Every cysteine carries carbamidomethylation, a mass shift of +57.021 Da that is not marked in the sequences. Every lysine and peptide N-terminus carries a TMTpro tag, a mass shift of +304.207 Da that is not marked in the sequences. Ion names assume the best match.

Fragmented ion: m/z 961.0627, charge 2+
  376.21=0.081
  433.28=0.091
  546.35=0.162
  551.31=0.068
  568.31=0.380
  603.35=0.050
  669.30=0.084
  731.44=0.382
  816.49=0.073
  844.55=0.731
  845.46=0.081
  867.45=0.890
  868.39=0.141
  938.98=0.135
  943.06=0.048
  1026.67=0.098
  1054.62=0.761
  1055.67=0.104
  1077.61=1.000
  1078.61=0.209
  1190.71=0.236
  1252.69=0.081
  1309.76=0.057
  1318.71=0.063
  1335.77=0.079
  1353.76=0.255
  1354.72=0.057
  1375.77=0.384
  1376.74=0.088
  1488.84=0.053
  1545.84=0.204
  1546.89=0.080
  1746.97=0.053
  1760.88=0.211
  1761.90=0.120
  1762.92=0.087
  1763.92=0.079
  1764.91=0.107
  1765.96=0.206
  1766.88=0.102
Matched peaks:
376.21	b1
433.28	b2
546.35	b3
551.31	y5-NH3
568.31	y5
603.35	b4
669.30	y6
731.44	b5
816.49	a6
844.55	b6
845.46	b6 isotope
867.45	y8
868.39	y8 isotope
1026.67	a8
1054.62	b8
1055.67	b8 isotope
1077.61	y10
1078.61	y10 isotope
1190.71	y11
1252.69	b10
1318.71	y12
1335.77	b11-H2O
1353.76	b11
1354.72	b11 isotope
1375.77	y13
1376.74	y13 isotope
1488.84	y14
1545.84	y15
1546.89	y15 isotope
1746.97	b15
Candidates:
- AGIGQLPIPTTPPAQR, 0.99
Theoretical neutral mass: 1920.1117 Da
Error: -0.5 ppm
Share of listed intensity explained: 86%
Bonds covered: 10 of 15
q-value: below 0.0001
Taxon: Streptomyces formicae
Observed mass: 1920.111 Da
Residues whose order the peaks leave open: P7-I8, P9-T10, P12-Q15

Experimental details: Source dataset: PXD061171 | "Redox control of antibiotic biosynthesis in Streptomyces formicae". The biological material was derived from Streptomyces formicae. Experimental condition: material: whole-cell biomass; medium: SFM agar; time: 5 days growth. Protease for the digest: trypsin. The fragmentation method was CID, and the measurements were made on Orbitrap Eclipse. Fragments were measured at unit resolution, so match them within 0.5 m/z.